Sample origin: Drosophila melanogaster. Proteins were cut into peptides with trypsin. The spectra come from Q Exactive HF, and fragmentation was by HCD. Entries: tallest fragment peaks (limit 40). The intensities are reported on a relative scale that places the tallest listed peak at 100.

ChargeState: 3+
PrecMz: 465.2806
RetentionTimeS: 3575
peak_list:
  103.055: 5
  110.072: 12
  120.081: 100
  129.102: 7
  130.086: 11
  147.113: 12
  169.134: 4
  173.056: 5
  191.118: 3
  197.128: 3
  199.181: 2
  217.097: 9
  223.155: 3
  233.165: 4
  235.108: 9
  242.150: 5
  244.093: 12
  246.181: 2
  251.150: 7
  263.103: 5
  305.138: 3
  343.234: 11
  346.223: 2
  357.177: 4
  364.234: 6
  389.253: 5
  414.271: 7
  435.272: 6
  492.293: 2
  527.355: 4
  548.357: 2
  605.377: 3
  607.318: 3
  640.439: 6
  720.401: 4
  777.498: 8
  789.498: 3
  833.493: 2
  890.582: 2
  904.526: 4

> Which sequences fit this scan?
FDGALIHLIAPVK - 0.99

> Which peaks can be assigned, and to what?
110.072: Imm-H
120.081: Imm-F
129.102: y1-H2O
130.086: y1-NH3
147.113: y1
169.134: int PV-CO
173.056: int DG
197.128: int PV
223.155: int IH-CO
235.108: a2
242.150: int GAL
244.093: int DGA
246.181: y2
251.150: int IH
263.103: b2
343.234: y3
357.177: int DGAL
364.234: int LIH
389.253: y7++
414.271: y4
435.272: int ALIH
527.355: y5
640.439: y6
777.498: y7
890.582: y8

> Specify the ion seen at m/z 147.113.
What appears at m/z 147.113 is y1, namely the last residue (K), charge 1+.

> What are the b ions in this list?
b2.